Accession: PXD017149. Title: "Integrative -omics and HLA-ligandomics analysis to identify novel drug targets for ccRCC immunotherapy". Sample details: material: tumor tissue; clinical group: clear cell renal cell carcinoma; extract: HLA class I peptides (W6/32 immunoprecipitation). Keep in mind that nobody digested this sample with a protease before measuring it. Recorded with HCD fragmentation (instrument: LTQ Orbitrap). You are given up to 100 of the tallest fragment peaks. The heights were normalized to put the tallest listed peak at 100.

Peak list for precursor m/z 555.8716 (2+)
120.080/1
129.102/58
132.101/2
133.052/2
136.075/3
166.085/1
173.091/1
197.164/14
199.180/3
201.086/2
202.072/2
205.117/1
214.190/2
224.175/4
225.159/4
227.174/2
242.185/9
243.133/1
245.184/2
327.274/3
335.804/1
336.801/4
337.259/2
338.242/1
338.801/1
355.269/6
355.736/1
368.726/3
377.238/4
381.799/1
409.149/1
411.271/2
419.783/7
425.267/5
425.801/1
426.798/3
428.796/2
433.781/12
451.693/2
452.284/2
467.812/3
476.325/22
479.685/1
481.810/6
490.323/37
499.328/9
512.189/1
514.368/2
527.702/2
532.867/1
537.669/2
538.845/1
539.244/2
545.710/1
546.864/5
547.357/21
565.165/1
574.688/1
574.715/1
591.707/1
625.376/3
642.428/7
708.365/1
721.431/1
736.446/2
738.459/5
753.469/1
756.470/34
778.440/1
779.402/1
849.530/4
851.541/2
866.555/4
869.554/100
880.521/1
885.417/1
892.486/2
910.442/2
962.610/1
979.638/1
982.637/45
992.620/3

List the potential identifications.
KIINQRLIL (0.99)

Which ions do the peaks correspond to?
y1 132.10
a2 214.19
b2-H2O 224.18
b2-NH3 225.16
y2-H2O 227.17
b2 242.19
y2 245.18
a3 327.27
b3-H2O 337.26
b3-NH3 338.24
b3 355.27
b6-NH3 2+ 368.73
b6 2+ 377.24
b7-NH3 2+ 425.27
b7 2+ 433.78
b4-NH3 452.28
b8-NH3 2+ 481.81
b8 2+ 490.32
y4 514.37
precursor-H2O 2+ 546.86
precursor-NH3 2+ 547.36
y5 642.43
b6-NH3 736.45
b6 753.47
y6 756.47
b7-NH3 849.53
b7 866.56
y7 869.55
b8-NH3 962.61
b8 979.64
y8 982.64

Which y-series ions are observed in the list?
y1, y2, y4, y5, y6, y7 and y8.

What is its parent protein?
UPF0547 protein C16orf87 (C16orf87, Q6PH81), residues 146 to 154.

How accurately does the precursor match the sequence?
The deviation from the calculated m/z of 555.8715 is +0.2 ppm.